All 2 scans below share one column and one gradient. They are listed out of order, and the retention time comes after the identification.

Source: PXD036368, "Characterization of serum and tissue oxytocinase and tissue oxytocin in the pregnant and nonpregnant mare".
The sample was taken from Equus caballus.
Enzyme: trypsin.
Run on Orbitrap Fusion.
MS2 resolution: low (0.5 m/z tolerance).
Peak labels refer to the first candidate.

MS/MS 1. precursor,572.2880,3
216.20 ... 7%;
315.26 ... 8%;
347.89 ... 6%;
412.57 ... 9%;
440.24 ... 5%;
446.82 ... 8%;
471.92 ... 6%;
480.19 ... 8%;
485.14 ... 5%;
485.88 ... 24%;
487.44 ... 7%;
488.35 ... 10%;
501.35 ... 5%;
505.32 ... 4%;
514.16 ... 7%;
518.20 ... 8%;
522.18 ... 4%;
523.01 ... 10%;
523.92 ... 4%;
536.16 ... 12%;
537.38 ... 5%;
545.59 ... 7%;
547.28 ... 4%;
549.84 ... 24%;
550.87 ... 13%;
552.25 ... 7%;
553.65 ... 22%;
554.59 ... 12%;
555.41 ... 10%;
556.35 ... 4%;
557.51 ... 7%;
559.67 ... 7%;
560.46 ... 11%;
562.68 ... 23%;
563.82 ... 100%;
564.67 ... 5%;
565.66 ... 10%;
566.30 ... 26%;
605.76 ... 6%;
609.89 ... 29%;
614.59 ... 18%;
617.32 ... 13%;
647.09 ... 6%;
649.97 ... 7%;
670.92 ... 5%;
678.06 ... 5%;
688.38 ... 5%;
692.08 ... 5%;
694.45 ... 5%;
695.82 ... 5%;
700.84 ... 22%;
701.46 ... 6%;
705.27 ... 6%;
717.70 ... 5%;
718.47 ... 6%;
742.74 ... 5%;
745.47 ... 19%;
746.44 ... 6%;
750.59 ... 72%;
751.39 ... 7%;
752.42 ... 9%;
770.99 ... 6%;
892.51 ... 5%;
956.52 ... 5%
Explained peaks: 488.35 y4, 617.32 y5, 688.38 y6, 745.47 y7, 892.51 y8, 446.82 y8^2+, 700.84 y14^2+, 750.59 y15^2+, 216.20 b2, 315.26 b3, 566.30 b6, 694.45 b8, 347.89 b8^2+, 412.57 b9^2+, 485.88 b10^2+, 549.84 b12^2+, 614.59 b13^2+, 649.97 b14^2+, 770.99 b16^2+, 746.44 y7 isotope
ID: SKVGGHAGEFGAEALER
Probability: 99%
Alternatives: none
Elution time: 15.0 minutes

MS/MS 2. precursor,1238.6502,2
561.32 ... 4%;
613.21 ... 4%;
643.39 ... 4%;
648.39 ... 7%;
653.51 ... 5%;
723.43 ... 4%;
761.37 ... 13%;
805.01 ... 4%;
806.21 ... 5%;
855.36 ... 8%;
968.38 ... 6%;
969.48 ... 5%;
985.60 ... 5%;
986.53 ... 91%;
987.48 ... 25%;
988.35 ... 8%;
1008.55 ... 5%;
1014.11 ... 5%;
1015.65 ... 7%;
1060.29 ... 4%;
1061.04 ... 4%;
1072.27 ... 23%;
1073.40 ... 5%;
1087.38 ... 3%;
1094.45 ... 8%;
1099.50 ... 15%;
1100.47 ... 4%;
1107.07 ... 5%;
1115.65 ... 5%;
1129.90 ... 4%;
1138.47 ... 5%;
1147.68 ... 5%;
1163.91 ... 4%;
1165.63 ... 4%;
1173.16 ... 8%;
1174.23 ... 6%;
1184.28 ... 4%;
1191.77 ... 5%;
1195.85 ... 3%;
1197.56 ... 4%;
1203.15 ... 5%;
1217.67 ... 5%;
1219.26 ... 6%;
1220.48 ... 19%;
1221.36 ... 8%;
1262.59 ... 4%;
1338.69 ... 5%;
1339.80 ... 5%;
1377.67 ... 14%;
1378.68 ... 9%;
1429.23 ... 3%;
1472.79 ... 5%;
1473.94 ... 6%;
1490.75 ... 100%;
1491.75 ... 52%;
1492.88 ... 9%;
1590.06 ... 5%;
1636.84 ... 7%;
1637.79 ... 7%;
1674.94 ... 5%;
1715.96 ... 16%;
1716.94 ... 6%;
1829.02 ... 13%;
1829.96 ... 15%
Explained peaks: 561.32 y5, 648.39 y6, 761.37 y7, 986.53 y10, 1099.50 y11, 1636.84 y16, 1147.68 b12, 1262.59 b13, 1377.67 b14, 1490.75 b15, 1715.96 b18, 1829.02 b19, 1072.27 b22^2+, 1197.56 y12-17, 723.43 b8-18, 1472.79 b15-18, 987.48 y10 isotope, 1100.47 y11 isotope, 1378.68 b14 isotope, 1491.75 b15 isotope, 1637.79 y16 isotope, 1716.94 b18 isotope, 1829.96 b19 isotope
ID: VGDALTLAVGHLDDLPGALSNLSDL
Probability: 99%
Alternatives: none
Elution time: 61.0 minutes